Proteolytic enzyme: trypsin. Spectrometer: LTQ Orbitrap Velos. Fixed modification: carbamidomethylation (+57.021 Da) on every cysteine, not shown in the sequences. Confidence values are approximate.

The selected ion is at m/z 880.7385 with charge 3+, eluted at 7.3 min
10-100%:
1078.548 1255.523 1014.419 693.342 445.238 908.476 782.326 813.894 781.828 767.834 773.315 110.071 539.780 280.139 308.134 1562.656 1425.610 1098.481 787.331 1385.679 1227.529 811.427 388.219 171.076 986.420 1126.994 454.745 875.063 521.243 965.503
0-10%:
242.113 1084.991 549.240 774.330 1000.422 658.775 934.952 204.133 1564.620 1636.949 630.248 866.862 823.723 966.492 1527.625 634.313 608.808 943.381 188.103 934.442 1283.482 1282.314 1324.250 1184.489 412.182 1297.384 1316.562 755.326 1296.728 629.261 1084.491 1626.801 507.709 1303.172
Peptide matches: {"GDRGENGSP[Oxidation]GAP[Oxidation]GAP[Oxidation]GHP[Oxidation]GPP[Oxidation]GPVGP[Oxidation]AGK": 0.70}
Matched peaks:
110.071 → immonium H
171.076 → internal-P[Oxidation]G
204.133 → y2
242.113 → internal-P[Oxidation]GA
308.134 → internal-P[Oxidation]GH
388.219 → y4
412.182 → internal-P[Oxidation]GAP[Oxidation]G
445.238 → y5
454.745 → y10++
507.709 → b11++
539.780 → y12++
549.240 → internal-P[Oxidation]GAP[Oxidation]GH
629.261 → b6
693.342 → y15++
773.315 → b8
781.828 → b17++
782.326 → b17++ isotope
811.427 → y9
813.894 → y18++
866.862 → b19++
875.063 → parent-NH3+++
908.476 → y10
934.442 → y21++
934.952 → y21++ isotope
943.381 → b10
965.503 → y11
986.420 → a11
1000.422 → b22++
1014.419 → b11
1078.548 → y12
1098.481 → b24++
1126.994 → b25++
1184.489 → b13
1227.529 → a14
1255.523 → b14
1385.679 → y15
1562.656 → b17